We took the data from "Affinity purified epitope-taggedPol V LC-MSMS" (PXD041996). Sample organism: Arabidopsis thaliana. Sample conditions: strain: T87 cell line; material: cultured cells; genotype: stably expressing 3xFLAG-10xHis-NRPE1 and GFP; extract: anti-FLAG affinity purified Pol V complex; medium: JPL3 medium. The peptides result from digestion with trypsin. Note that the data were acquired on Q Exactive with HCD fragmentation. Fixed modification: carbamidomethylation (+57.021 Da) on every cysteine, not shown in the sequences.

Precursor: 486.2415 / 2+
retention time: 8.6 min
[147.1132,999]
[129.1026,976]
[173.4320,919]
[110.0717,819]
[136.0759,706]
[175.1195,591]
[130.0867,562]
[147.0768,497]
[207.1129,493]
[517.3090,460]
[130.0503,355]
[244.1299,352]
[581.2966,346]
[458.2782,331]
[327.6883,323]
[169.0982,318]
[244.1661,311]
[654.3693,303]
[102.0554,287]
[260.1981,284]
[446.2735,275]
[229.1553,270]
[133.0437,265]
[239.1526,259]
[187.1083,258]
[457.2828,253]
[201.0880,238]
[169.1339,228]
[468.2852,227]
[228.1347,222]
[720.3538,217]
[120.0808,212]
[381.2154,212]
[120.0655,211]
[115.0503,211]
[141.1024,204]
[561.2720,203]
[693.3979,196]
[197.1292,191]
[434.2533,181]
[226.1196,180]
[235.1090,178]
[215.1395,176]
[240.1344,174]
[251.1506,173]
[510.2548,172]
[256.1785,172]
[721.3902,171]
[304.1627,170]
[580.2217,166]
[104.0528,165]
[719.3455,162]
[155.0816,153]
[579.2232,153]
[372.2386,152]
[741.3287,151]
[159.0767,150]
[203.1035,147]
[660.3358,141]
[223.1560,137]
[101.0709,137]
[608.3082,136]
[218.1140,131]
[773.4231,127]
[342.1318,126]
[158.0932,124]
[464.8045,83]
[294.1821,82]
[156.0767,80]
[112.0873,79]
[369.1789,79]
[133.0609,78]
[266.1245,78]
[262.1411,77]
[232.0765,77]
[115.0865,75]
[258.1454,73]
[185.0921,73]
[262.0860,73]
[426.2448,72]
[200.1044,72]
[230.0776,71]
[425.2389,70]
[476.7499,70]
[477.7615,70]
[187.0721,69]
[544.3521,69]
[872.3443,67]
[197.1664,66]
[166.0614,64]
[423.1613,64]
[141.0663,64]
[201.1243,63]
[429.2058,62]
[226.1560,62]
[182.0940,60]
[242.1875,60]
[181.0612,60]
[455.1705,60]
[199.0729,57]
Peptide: DAMHAAVTR
Chance of being right: 0.70
Observed mass: 970.468 Da
Matched peaks:
mz,ion
110.0717,immonium H
175.1195,y1
517.3090,y5
327.6883,y6^2+
654.3693,y6
446.2735,y4
104.0528,immonium M
159.0767,a2
158.0932,y1-17
112.0873,immonium R-17
187.0721,b2
455.1705,b4